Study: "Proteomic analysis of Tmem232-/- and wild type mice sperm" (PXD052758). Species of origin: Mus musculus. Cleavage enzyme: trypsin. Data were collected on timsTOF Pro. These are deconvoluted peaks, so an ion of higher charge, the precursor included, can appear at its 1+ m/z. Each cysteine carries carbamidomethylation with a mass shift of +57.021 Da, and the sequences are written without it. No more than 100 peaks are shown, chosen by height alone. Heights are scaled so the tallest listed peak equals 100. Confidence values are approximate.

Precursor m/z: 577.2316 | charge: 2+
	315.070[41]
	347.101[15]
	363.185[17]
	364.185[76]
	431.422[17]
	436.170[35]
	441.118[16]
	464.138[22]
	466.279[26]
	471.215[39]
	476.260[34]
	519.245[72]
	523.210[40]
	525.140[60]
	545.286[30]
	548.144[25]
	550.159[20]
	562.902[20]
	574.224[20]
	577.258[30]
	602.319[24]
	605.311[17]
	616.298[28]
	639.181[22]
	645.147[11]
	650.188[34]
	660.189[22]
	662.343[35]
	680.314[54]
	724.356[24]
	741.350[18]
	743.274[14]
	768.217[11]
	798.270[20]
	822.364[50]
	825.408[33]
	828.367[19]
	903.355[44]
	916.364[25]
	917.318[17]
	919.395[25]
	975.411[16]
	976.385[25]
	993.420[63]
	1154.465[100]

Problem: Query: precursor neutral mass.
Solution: Neutral mass = 2 × (m/z − 1.00728) = 1152.449 Da.

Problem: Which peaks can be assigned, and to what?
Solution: 363.185 y3 +SEK; 605.311 y5 +EI; 822.364 y7 +CG; 993.420 y9 +GN; 975.411 y9-H2O; 976.385 y9-NH3; 315.070 b3-NH3; 660.189 b6-H2O; 347.101 int(CGE)

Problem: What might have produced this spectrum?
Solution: CGNCGEISEK (99%)

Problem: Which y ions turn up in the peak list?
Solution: y3, y5, y7 and y9.